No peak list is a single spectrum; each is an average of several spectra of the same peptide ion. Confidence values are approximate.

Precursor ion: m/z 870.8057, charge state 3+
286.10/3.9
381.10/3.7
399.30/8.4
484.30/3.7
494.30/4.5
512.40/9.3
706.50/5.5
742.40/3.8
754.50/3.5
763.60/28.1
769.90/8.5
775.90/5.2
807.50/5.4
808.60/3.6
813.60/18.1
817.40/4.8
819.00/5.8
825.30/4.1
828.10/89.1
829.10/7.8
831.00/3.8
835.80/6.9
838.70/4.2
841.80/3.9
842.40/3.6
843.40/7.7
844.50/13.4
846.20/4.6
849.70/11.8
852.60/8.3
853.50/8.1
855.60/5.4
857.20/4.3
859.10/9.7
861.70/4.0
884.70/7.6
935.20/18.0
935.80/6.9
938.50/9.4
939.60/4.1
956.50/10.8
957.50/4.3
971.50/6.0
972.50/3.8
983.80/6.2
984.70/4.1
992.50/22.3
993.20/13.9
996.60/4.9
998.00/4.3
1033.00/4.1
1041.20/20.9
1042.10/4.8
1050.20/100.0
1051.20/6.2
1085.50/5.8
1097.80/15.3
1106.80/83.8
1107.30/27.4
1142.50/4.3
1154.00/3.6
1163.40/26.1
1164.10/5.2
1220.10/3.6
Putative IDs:
- TALLIDDTIENPTAFIVASEHLVK - probable
PTMs: none | Elemental formula: C118H192N28O38 | Intensity explained: 67% | Protein's organism: Schizosaccharomyces pombe | Order not fixed by the main ion series: T1-A2, P12-K24
Peak assignments: 706.50 -> y13(2+), 763.60 -> y14(2+), 828.10 -> y15(2+), 884.70 -> y16(2+), 935.20 -> y17(2+), 992.50 -> y18(2+), 1050.20 -> y19(2+), 1106.80 -> y20(2+), 1163.40 -> y21(2+), 813.60 -> y22(3+), 286.10 -> b3, 399.30 -> b4, 512.40 -> b5, 742.40 -> b7, 843.40 -> b8, 956.50 -> b9, 1085.50 -> b10, 1041.20 -> y19-H2O(2+), 1097.80 -> y20-H2O(2+), 769.90 -> y21-H2O(3+), 494.30 -> b5-H2O, 938.50 -> b9-H2O, 939.60 -> b9-H2O iso1, 957.50 -> b9 iso1

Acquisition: The biological source of the sample is Schizosaccharomyces pombe. The fragmentation method was CID. Fragment masses are of low resolution, good to about 0.5 m/z.